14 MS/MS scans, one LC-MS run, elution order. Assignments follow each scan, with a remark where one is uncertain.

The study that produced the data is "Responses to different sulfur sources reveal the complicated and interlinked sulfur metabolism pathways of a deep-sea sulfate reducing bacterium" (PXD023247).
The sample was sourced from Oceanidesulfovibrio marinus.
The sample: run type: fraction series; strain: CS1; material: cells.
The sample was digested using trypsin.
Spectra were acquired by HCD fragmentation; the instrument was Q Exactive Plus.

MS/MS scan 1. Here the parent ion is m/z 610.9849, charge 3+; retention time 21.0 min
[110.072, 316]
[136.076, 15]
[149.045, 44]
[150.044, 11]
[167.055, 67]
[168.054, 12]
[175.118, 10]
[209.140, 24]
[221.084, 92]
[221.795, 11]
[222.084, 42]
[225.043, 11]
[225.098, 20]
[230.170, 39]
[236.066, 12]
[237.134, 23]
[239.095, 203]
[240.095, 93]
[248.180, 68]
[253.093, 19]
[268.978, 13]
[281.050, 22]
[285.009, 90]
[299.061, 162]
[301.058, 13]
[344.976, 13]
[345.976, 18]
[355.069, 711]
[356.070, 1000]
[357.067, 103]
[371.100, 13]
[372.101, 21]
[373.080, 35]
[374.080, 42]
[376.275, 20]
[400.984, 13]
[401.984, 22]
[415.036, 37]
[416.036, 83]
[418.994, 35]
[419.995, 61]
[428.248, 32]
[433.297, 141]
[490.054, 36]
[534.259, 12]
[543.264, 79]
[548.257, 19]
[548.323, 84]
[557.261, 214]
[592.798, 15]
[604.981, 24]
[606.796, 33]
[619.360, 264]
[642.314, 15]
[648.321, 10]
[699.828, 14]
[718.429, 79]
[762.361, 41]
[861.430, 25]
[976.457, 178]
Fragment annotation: y1 = 376.275; y2 = 433.297; y3 = 548.323; y4 = 619.360; y5 = 718.429; y6++ = 428.248; b4 = 648.321; b5 = 762.361; b6 = 861.430; b7 = 976.457; b8++ = 557.261; b9++ = 606.796; b10++ = 642.314; b11++ = 699.828; b8-H2O++ = 548.257; precursor-H2O+++ = 604.981; imm. H = 110.072; imm. Y = 136.076; intact tag = 230.170
Suggested sequence: [+229.1629]-ES[-18.0106]GYNVDHVADGK[+229.1629]
Match confidence: 55%
Also possible: [+229.1629]-E[-18.0106]SGYNVDHVADGK[+229.1629] (confidence 35%); another sequence or form (confidence 10%)
Same sequence; the site is what is uncertain.
Protein match: DNA-binding response regulator (DQK91_11650, A0A6P1ZIN5)
Location: 22-34
Organism: Oceanidesulfovibrio marinus

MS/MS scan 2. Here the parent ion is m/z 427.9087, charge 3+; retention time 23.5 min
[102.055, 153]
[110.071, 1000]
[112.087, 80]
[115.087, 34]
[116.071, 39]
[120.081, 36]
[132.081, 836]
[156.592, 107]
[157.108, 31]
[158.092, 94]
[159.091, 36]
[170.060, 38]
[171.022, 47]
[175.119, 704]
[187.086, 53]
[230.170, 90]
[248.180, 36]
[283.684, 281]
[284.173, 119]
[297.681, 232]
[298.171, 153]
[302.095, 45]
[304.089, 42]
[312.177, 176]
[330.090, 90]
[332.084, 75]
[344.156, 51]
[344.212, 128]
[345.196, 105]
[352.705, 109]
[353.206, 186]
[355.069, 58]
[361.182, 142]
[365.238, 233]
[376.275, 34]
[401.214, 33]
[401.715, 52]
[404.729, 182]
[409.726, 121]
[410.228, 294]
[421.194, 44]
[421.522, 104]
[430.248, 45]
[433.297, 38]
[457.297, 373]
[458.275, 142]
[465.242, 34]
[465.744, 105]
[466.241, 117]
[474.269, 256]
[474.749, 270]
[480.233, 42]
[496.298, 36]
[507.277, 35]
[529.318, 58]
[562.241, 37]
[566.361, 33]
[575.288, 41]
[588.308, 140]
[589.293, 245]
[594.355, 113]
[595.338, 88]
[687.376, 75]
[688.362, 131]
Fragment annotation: y1 = 175.119; y3 = 361.182; y4 = 474.269; y5 = 589.293; y6 = 688.362; b1 = 344.212; b2 = 457.297; b3 = 594.355; b3++ = 297.681; b5++ = 404.729; y1-H2O = 157.108; y1-NH3 = 158.092; y3-NH3 = 344.156; a3 = 566.361; internal-LHVN[+0.9840] = 465.242; imm. E = 102.055; imm. H = 110.071; imm. R-NH3 = 112.087; intact tag = 230.170
Suggested sequence: [+229.1629]-NLHVN[+0.9840]IGER
Match confidence: 98%
Protein match: ABC transporter ATP-binding protein (DQK91_11760, A0A6P1ZJG6)
Location: 6-14
Organism: Oceanidesulfovibrio marinus
Stretches of unproven order: G7-E8

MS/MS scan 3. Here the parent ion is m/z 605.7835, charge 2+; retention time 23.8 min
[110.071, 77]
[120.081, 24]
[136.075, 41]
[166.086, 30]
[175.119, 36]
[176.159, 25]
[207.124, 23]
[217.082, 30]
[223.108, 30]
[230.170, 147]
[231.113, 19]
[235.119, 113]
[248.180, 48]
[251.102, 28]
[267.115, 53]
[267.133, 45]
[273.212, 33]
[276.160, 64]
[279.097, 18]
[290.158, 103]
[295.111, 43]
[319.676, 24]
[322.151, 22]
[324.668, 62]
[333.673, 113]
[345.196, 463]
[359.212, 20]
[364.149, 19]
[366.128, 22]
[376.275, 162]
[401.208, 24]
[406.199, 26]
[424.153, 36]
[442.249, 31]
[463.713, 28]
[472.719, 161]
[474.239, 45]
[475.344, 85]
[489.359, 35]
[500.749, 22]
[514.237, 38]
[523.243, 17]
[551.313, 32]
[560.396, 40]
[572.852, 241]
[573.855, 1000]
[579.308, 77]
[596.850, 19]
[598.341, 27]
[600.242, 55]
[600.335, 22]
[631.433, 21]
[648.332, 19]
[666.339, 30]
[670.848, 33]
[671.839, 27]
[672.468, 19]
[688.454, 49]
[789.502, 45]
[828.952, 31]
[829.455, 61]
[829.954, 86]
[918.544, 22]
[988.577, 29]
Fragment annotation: y1 = 166.086; y2 = 267.133; b1 = 345.196; b2 = 442.249; b3 = 579.308; b4 = 666.339; b4++ = 333.673; b6++ = 472.719; b7++ = 523.243; y3-H2O = 364.149; b4-H2O = 648.332; b4-H2O++ = 324.668; b5-H2O++ = 406.199; b6-H2O++ = 463.713; b7-H2O++ = 514.237; a3 = 551.313; internal-PHS = 322.151; internal-SYD = 366.128; internal-PHSYD = 600.242; imm. H = 110.071; imm. F = 120.081; imm. Y = 136.075; intact tag = 230.170
Suggested sequence: [+229.1629]-DPHSYDTF
Match confidence: 98%
Protein match: Uncharacterized protein (DQK91_08525, A0A6P1ZIW0)
Location: 50-57
Organism: Oceanidesulfovibrio marinus
Stretches of unproven order: Y5-D6

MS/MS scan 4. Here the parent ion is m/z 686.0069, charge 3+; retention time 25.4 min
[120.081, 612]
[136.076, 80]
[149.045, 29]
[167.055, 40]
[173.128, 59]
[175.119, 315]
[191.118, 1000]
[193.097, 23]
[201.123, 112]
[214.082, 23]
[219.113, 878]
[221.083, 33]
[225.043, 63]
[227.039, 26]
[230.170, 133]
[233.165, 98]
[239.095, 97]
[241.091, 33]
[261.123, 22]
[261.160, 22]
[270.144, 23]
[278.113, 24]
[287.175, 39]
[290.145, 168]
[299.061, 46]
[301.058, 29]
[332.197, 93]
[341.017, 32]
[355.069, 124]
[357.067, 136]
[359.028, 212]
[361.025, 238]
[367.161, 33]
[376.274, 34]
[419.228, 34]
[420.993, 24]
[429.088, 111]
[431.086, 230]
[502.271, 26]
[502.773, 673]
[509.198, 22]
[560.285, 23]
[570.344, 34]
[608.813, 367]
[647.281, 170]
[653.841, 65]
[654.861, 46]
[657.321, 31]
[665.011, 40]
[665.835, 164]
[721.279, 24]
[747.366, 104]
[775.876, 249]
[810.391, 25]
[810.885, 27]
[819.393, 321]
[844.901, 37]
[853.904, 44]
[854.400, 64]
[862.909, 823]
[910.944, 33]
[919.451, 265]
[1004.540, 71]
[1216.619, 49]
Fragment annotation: y1 = 175.119; y2 = 290.145; y5 = 647.281; y6 = 1004.540; y6++ = 502.773; y7++ = 560.285; y8 = 1216.619; y8++ = 608.813; y9++ = 665.835; y10++ = 747.366; y11++ = 775.876; y12++ = 819.393; y13++ = 862.909; y14++ = 919.451; b2 = 219.113; b3 = 332.197; b4 = 419.228; y9-NH3++ = 657.321; y12-H2O++ = 810.391; y13-H2O++ = 853.904; y13-NH3++ = 854.400; y14-NH3++ = 910.944; a2 = 191.118; internal-IS-CO = 173.128; internal-IS = 201.123; internal-FI-CO = 233.165; internal-FI = 261.160; internal-YN = 278.113; internal-PDK[+229.1629] = 570.344; imm. F = 120.081; imm. Y = 136.076; intact tag = 230.170
Suggested sequence: AFISSGYNPDK[+229.1629]PMEDR
Match confidence: 99%
Protein match: Dissimilatory-type sulfite reductase subunit beta (dsrB, A0A6P1ZKV4)
Location: 2-17
Organism: Oceanidesulfovibrio marinus
Stretches of unproven order: A1-F2, P12-E14

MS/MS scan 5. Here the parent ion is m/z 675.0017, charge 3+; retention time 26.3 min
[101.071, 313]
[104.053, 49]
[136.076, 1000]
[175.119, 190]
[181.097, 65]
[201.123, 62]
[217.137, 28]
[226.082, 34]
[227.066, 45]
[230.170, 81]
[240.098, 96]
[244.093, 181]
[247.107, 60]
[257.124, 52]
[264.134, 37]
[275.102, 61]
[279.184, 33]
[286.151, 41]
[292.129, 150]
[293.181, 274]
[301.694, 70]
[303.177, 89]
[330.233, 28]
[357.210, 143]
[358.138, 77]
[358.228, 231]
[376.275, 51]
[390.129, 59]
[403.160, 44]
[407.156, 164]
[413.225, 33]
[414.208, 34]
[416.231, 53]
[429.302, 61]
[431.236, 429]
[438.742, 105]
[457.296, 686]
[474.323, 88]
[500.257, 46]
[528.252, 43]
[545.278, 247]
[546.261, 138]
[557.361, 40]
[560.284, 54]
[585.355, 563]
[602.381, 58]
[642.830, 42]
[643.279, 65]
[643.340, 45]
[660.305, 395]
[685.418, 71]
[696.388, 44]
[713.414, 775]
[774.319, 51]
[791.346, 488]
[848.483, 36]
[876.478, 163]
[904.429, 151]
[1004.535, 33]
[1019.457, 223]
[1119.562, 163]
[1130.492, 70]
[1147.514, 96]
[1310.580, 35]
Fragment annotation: y1 = 175.119; y2 = 303.177; y3 = 431.236; y4 = 546.261; y5 = 660.305; y6 = 791.346; y7 = 904.429; y8 = 1019.457; y9 = 1147.514; y10 = 1310.580; b2 = 358.228; b3 = 457.296; b4 = 585.355; b5 = 713.414; b6 = 876.478; b7 = 1004.535; b8 = 1119.562; y2-NH3 = 286.151; y3-H2O = 413.225; y3-NH3 = 414.208; y4-H2O = 528.252; y5-NH3 = 643.279; y6-NH3 = 774.319; y9-NH3 = 1130.492; b5-NH3 = 696.388; a2 = 330.233; a3 = 429.302; a4 = 557.361; a5 = 685.418; a6 = 848.483; internal-QD = 244.093; internal-QQ = 257.124; internal-QY-CO = 264.134; internal-QY = 292.129; internal-NN[+0.9840]Q = 358.138; internal-YQD = 407.156; imm. Q = 101.071; imm. M = 104.053; imm. Y = 136.076; intact tag = 230.170
Suggested sequence: [+229.1629]-GAVQQYQDIMNN[+0.9840]QQR
Match confidence: 80%
Also possible: [+229.1629]-GAVQQYQDIMN[+0.9840]NQQR (confidence 15%)
Same sequence; the site is what is uncertain.

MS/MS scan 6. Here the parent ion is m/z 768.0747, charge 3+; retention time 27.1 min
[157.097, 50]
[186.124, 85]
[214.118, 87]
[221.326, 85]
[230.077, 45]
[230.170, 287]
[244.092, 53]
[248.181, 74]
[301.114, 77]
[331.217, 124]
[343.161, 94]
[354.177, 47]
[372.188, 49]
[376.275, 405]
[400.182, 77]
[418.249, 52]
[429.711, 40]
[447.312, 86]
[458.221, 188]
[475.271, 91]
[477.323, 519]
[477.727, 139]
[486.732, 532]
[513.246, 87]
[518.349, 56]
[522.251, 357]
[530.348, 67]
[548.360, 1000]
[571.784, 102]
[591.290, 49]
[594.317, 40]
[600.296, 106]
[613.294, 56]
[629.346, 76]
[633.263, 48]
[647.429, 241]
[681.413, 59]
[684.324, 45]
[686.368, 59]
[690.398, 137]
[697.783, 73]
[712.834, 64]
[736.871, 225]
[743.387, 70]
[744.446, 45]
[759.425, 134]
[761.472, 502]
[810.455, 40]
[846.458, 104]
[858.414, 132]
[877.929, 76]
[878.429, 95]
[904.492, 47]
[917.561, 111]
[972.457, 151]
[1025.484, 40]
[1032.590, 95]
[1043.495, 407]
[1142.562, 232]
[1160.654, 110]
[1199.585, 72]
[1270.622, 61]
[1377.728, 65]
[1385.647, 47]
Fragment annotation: y1 = 376.275; y2 = 477.323; y3 = 548.360; y4 = 647.429; y5 = 761.472; y7 = 917.561; y8 = 1032.590; y10 = 1160.654; b2 = 418.249; b3 = 475.271; b5 = 629.346; b6 = 686.368; b7 = 743.387; b8 = 858.414; b10 = 972.457; b11 = 1043.495; b12 = 1142.562; b13 = 1199.585; b14 = 1270.622; b15 = 1385.647; y3-H2O = 530.348; y5-NH3 = 744.446; b11-H2O = 1025.484; internal-VG = 157.097; internal-VN-CO = 186.124; internal-VN = 214.118; internal-GGD = 230.077; internal-GAD = 244.092; internal-DGGA = 301.114; internal-VGAD = 343.161; intact tag = 230.170
Suggested sequence: [+229.1629]-STGPGGGDGGAVGADGVNVATK[+229.1629]
Match confidence: 75%
Also possible: another sequence or form (confidence 25%)

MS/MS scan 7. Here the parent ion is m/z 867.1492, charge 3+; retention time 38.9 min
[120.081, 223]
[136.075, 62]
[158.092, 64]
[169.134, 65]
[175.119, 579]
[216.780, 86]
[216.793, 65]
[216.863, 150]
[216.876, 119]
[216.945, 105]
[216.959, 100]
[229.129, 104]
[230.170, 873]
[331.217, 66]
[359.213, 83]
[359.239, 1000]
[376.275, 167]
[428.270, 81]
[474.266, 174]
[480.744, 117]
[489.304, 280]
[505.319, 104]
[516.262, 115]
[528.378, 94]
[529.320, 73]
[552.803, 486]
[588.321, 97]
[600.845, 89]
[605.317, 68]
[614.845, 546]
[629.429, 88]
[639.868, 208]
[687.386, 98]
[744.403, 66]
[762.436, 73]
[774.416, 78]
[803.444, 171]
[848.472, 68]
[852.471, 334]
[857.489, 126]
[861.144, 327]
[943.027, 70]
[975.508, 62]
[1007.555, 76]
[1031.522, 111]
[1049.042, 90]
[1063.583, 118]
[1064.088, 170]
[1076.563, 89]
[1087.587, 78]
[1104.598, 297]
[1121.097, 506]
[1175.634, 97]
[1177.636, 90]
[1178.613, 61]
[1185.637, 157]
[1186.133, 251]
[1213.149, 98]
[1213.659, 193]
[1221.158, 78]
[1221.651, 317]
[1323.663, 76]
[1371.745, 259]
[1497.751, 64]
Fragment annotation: y1 = 175.119; y3 = 359.239; y4 = 474.266; y9 = 975.508; y10 = 1076.563; y11 = 1175.634; y11++ = 588.321; y13 = 1371.745; y19++ = 1007.555; b2 = 428.270; b3 = 529.320; b5 = 687.386; b6 = 744.403; b7 = 857.489; b10++ = 614.845; b13++ = 762.436; b15++ = 848.472; b19++ = 1063.583; b20++ = 1121.097; b21++ = 1177.636; b22++ = 1213.149; y1-NH3 = 158.092; y2-NH3 = 229.129; precursor-H2O+++ = 861.144; intact tag = 230.170; b19++ isotope = 1064.088; b22++ isotope = 1213.659
Suggested sequence: [+229.1629]-PTTGTGITNRPVVTATSIEDLAR
Match confidence: 99%
Stretches of unproven order: P1-T2, T8-R10, P11-V12, T16-E19

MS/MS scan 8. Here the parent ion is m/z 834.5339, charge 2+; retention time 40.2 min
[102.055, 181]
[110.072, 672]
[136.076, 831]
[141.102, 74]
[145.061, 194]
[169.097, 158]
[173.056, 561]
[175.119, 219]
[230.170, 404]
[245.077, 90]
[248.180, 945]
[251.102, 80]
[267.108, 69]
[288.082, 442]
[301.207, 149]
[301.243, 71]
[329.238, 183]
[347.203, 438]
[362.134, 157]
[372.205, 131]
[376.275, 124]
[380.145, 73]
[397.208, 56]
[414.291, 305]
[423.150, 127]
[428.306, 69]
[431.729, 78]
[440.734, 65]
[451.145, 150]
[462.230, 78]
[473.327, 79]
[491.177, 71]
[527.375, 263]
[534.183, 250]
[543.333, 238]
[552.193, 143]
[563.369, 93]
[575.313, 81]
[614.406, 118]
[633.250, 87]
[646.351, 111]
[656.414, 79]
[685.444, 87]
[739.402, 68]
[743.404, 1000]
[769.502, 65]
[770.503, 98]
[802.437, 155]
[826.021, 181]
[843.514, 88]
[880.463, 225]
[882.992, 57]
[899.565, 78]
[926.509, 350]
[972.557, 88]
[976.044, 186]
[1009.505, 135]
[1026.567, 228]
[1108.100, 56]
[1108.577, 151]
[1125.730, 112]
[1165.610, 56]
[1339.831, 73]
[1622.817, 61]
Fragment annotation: y1 = 376.275; y2 = 473.327; y6 = 899.565; y8 = 1125.730; y8++ = 563.369; y10 = 1339.831; b1 = 329.238; b2 = 428.306; b3 = 543.333; b4 = 656.414; b5 = 769.502; a1 = 301.243; precursor-NH3++ = 826.021; intact tag = 230.170
Suggested sequence: [+229.1629]-VVDLLGVNRPK[+229.1629]
Match confidence: 85%
Also possible: another sequence or form (confidence 15%)
Protein match: Deoxyguanosinetriphosphate triphosphohydrolase (E8L03_12505, A0ABX6NGE6)
Location: 412-422
Organism: Oceanidesulfovibrio marinus
Stretches of unproven order: G6-R9

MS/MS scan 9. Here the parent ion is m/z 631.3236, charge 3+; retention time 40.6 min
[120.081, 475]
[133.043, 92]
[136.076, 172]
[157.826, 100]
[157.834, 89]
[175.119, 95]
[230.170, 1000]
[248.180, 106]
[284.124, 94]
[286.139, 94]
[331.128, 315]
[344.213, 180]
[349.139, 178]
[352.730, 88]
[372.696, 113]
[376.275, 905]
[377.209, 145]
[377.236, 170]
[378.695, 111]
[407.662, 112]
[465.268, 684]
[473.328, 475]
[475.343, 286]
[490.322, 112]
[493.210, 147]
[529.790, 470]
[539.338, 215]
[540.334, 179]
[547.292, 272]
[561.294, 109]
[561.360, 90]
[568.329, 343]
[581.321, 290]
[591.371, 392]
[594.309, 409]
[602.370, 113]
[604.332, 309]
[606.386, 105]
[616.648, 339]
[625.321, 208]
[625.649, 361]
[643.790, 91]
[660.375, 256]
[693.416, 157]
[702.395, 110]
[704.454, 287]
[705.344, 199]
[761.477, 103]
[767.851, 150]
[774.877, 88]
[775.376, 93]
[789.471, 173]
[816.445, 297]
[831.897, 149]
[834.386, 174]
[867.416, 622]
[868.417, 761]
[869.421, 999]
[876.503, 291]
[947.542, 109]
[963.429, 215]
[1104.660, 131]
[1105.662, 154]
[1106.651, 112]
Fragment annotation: no assignments
Suggested sequence: unknown

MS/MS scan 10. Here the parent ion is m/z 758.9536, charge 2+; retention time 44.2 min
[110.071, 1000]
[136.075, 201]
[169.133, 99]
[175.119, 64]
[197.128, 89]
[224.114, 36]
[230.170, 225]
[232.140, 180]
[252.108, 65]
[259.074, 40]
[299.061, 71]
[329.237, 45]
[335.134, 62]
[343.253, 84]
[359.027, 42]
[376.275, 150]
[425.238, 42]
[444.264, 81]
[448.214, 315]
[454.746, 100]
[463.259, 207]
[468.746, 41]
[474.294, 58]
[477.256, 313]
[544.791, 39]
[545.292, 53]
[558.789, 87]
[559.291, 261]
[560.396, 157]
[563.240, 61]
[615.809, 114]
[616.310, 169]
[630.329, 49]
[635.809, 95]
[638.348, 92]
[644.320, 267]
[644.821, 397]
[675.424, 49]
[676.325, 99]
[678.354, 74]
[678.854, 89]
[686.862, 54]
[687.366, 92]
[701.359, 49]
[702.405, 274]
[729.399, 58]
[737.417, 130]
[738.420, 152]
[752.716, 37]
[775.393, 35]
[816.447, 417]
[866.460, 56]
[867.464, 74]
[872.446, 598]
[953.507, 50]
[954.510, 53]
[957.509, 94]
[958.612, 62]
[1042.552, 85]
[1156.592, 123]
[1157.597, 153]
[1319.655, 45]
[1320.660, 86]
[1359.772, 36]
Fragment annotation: y1 = 376.275; y3 = 560.396; y4 = 675.424; y7 = 958.612; b1 = 329.237; b2 = 444.264; b3 = 559.291; b4 = 630.329; b5 = 729.399; b7 = 957.509; intact tag = 230.170
Suggested sequence: [+229.1629]-VN[+0.9840]DAVIDAIK[+229.1629]
Match confidence: 90%
Protein match: Acetate kinase (ackA, A0A6P1ZHA9)
Location: 112-121
Organism: Oceanidesulfovibrio marinus
Stretches of unproven order: A8-I9

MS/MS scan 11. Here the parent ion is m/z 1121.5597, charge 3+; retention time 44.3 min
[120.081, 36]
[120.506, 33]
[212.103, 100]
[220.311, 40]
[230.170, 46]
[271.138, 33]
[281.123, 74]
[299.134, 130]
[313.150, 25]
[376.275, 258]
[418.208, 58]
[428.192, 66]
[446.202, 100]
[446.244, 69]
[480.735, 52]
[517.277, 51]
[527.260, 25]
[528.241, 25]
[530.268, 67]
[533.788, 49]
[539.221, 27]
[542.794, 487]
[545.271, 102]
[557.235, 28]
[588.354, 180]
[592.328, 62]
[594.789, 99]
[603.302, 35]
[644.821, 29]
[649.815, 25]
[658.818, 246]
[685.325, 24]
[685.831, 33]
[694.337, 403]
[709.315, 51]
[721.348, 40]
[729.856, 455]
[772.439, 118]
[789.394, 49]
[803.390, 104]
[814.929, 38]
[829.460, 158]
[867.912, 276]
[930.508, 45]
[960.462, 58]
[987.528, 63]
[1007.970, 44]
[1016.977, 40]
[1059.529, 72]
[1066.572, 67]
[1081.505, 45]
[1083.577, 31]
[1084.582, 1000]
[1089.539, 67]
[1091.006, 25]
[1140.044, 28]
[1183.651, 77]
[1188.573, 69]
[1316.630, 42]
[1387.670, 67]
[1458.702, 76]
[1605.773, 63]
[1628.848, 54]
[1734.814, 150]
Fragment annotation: y1 = 376.275; y3 = 588.354; y5 = 772.439; y6 = 829.460; y7 = 930.508; y8 = 987.528; y9 = 1084.582; y9++ = 542.794; y10 = 1183.651; y10++ = 592.328; y14 = 1628.848; y14++ = 814.929; b2 = 446.244; b6 = 960.462; b6++ = 480.735; b7 = 1059.529; b7++ = 530.268; b8 = 1188.573; b8++ = 594.789; b9 = 1316.630; b9++ = 658.818; b10 = 1387.670; b10++ = 694.337; b11 = 1458.702; b11++ = 729.856; b12 = 1605.773; b12++ = 803.390; b13 = 1734.814; b13++ = 867.912; b16++ = 1016.977; b18++ = 1140.044; y9-H2O = 1066.572; y9-H2O++ = 533.788; b9-H2O++ = 649.815; b10-H2O++ = 685.325; b10-NH3++ = 685.831; b11-NH3++ = 721.348; b16-H2O++ = 1007.970; b17-H2O++ = 1081.505; internal-PN = 212.103; internal-QAA = 271.138; internal-PNS-H2O = 281.123; internal-PNS = 299.134; internal-PGTG = 313.150; internal-QAAF = 418.208; internal-PNSF = 446.202; internal-PNSFV = 545.271; imm. F = 120.081; intact tag = 230.170
Suggested sequence: [+229.1629]-TDFHTEVEQAAFEPNSFVPGTGPSPDK[+229.1629]
Match confidence: 99%
Stretches of unproven order: T1-D2, F3-E6, P14-S16, P23-S24, P25-D26

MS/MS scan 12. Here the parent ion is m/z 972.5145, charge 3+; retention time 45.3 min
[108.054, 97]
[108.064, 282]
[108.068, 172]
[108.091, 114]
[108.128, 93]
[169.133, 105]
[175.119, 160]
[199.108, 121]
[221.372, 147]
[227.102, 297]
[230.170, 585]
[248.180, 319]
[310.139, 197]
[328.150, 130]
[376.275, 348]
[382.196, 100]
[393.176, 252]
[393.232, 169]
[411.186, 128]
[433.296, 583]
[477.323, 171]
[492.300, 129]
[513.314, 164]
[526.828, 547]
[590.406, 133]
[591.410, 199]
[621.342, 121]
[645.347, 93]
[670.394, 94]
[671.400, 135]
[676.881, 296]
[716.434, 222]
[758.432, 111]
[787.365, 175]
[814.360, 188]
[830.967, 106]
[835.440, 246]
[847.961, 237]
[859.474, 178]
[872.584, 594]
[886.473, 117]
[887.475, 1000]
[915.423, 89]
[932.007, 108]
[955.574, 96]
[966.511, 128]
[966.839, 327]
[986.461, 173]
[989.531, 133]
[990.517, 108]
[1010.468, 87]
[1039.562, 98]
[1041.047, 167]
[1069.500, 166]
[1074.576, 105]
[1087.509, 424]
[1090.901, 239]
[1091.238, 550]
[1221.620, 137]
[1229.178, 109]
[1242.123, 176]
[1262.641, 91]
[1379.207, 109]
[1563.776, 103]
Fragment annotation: y1 = 376.275; y2 = 433.296; y5++ = 526.828; y8++ = 676.881; y11++ = 847.961; y15++ = 1041.047; b1 = 393.232; b2 = 492.300; b3 = 621.342; b5 = 835.440; b9 = 1221.620; b12 = 1563.776; b18++ = 1242.123; precursor-H2O+++ = 966.511; precursor-NH3+++ = 966.839; intact tag = 230.170
Suggested sequence: [+229.1629]-YVEVDSIADLNDNADK[+229.1629]FDGK[+229.1629]
Match confidence: 90%
Stretches of unproven order: V4-D5, S6-D9, L10-D12, N13-D15, K16-D18

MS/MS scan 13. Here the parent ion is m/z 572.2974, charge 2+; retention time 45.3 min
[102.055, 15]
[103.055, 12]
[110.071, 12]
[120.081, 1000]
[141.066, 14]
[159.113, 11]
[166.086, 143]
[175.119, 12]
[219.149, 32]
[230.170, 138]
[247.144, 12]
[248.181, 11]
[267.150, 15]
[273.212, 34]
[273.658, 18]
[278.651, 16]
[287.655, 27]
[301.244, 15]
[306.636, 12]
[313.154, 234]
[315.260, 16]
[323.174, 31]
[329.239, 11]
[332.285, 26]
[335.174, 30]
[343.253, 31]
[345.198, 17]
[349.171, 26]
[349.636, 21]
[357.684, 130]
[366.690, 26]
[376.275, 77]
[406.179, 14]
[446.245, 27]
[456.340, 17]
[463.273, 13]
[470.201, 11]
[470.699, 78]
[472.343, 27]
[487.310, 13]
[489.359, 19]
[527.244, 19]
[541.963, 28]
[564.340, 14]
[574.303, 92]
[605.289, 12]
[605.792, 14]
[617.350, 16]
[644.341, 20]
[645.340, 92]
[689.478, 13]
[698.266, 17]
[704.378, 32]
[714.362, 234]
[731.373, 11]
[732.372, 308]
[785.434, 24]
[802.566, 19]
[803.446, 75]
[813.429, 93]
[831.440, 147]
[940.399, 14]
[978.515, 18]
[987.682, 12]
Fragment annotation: y1 = 166.086; y2 = 313.154; b1 = 345.198; b2 = 446.245; b3 = 574.303; b4 = 645.340; b5 = 732.372; b6 = 831.440; b7 = 978.515; b5-H2O = 714.362; b6-H2O = 813.429; a4 = 617.350; a5 = 704.378; a6 = 803.446; internal-VF-CO = 219.149; internal-VF = 247.144; imm. F = 120.081; intact tag = 230.170
Suggested sequence: [+229.1629]-DTQASVFF
Match confidence: 99%
Protein match: Nitroreductase domain-containing protein (DQK91_16410, A0A6P1ZDI9)
Location: 95-102
Organism: Oceanidesulfovibrio marinus
Stretches of unproven order: none

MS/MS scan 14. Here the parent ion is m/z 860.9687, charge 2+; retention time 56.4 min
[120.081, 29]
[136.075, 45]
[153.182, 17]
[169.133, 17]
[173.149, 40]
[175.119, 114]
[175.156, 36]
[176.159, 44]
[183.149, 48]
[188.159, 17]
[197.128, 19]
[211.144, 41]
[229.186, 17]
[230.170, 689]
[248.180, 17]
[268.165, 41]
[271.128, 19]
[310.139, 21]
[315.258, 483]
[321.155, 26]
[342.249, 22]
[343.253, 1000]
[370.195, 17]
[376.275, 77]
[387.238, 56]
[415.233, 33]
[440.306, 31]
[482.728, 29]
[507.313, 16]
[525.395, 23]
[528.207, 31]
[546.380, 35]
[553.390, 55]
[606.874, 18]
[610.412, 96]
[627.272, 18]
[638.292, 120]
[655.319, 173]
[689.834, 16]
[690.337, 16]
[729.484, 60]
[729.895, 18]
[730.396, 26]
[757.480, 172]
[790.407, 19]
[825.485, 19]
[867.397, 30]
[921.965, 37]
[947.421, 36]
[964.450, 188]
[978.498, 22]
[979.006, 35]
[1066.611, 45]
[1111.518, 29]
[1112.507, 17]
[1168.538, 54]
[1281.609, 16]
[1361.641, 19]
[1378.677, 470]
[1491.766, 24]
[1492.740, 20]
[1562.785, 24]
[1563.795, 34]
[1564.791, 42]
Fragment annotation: y1 = 175.119; y4 = 655.319; y6 = 867.397; y7 = 964.450; y7++ = 482.728; y8 = 1111.518; y9 = 1168.538; y11 = 1378.677; b1 = 343.253; b2 = 440.306; b3 = 553.390; b4 = 610.412; b5 = 757.480; b8 = 1066.611; y2-NH3 = 321.155; y4-NH3 = 638.292; y7-NH3 = 947.421; y11-NH3 = 1361.641; a1 = 315.258; a3 = 525.395; a5 = 729.484; internal-PL-CO = 183.149; internal-PL = 211.144; internal-PLG = 268.165; internal-PPD = 310.139; internal-PLGF = 415.233; internal-PPDW[+31.9898] = 528.207; internal-PPDW[+31.9898]V = 627.272; imm. F = 120.081; imm. Y = 136.075; intact tag = 230.170
Suggested sequence: [+229.1629]-LPLGFPPDW[+31.9898]VYR
Match confidence: 90%
Stretches of unproven order: P7-D8, W9-Y11